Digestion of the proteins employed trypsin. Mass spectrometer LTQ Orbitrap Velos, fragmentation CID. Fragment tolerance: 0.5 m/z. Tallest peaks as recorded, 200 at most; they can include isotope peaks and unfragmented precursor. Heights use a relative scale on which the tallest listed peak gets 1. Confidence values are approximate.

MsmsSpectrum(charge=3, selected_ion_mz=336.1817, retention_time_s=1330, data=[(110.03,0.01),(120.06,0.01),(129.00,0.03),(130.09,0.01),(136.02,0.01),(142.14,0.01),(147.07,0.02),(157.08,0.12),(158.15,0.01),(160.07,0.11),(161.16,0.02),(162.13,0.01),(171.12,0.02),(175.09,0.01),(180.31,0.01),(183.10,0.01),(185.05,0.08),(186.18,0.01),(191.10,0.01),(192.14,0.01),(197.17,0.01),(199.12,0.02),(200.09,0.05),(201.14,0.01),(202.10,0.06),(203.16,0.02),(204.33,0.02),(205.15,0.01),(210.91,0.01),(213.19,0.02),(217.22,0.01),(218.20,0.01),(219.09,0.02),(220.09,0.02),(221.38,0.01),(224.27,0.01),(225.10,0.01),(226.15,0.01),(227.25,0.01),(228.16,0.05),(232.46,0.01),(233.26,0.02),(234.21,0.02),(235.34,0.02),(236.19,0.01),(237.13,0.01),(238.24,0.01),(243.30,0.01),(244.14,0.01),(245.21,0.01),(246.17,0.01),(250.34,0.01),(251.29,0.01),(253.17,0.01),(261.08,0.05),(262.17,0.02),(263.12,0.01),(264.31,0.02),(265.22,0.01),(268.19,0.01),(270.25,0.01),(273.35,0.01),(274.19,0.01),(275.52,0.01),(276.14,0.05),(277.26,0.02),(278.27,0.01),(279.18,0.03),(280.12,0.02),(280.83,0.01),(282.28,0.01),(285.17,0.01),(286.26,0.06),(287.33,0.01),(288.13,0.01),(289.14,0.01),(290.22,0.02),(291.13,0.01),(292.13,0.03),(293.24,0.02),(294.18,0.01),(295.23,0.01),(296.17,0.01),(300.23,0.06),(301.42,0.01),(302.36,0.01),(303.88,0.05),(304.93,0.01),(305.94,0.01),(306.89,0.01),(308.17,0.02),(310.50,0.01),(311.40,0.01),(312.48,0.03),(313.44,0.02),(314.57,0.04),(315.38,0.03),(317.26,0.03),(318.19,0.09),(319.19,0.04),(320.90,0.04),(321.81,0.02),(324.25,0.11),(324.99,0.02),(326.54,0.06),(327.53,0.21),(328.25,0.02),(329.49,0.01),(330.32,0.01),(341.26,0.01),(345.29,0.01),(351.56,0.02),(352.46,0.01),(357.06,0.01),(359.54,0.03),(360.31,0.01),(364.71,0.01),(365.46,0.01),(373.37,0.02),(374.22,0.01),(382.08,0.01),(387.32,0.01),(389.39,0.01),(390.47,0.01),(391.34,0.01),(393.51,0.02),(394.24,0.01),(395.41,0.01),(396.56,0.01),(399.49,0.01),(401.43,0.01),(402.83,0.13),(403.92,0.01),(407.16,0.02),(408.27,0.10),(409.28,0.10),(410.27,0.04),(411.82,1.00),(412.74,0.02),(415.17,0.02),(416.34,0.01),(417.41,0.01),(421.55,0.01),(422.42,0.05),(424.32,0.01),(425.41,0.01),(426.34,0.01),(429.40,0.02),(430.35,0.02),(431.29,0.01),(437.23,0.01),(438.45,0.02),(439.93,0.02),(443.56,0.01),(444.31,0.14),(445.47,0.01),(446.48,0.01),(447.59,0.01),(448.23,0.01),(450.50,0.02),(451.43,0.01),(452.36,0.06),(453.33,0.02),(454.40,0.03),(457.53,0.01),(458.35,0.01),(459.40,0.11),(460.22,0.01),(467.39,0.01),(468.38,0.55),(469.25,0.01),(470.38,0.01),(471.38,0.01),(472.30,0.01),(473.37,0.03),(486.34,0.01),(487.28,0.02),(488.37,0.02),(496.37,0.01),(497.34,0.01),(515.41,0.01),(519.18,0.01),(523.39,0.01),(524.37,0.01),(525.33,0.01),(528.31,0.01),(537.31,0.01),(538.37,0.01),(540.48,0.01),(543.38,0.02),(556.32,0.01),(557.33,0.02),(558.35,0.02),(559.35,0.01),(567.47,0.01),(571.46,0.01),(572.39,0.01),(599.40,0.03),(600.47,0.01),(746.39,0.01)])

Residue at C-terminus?
K, lysine.

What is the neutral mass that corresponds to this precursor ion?
The expression (m/z − 1.00728) × 3 evaluates to 1005.523 Da.

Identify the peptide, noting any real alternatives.
#1 ALREEFNK (confidence 0.99)

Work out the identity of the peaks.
{"157.08": "a2", "185.05": "b2", "261.08": "y2", "324.25": "b3-NH3", "402.83": "y6-H2O^2", "408.27": "y3", "411.82": "y6^2", "459.40": "y7-H2O^2", "468.38": "y7^2", "599.40": "b5", "600.47": "b5 isotope"}

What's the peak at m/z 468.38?
m/z 468.38 is labelled y7^2, which refers to the last 7 residues (LREEFNK), charge 2+.

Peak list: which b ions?
b2 and b5.